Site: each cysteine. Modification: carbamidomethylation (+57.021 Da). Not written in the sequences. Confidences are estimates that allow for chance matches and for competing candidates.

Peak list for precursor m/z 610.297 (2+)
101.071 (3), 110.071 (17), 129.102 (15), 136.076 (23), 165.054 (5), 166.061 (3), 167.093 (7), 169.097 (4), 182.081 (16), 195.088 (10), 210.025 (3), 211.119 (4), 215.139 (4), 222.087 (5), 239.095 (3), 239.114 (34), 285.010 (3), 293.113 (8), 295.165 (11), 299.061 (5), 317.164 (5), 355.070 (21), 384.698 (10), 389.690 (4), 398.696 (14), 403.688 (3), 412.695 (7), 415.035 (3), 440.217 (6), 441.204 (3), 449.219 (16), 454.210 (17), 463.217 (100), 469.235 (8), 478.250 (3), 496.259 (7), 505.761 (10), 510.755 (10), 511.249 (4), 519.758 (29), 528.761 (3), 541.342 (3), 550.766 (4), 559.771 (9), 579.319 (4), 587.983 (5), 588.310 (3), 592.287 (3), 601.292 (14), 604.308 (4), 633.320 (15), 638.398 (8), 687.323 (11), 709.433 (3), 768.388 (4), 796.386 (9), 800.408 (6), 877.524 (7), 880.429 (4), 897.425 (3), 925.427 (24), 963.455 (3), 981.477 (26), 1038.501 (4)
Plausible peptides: {"THTRHYELY": "99%"}
Elemental formula: C55H78N16O16
Theoretical neutral mass: 1218.5782 Da
Intensity explained: 66%
Measured neutral mass: 1218.579 Da
Peptide ends: one end was not made by the enzyme
Explained peaks:
mz,ion
463.217,b7²⁺
239.114,b2
519.758,b8²⁺
981.477,y7
925.427,b7
136.076,Y immonium
110.071,H immonium
454.210,b7-H2O²⁺
182.081,y1
633.320,b5
398.696,b6²⁺
601.292,precursor-H2O²⁺
295.165,y2
510.755,b8-H2O²⁺
559.771,y8²⁺
796.386,b6
293.113,internal YE
496.259,b4
317.164,b5²⁺
211.119,a2
1038.501,b8
389.690,b6-H2O²⁺
550.766,y8-H2O²⁺
768.388,a6
880.429,y6
511.249,b8-NH3²⁺
897.425,a7
478.250,b4-H2O

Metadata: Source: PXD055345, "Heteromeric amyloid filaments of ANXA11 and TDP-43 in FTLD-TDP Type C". Sample species: Homo sapiens. Digestion of the proteins employed chymotrypsin. The instrument was Q Exactive Plus, and the fragmentation method was HCD.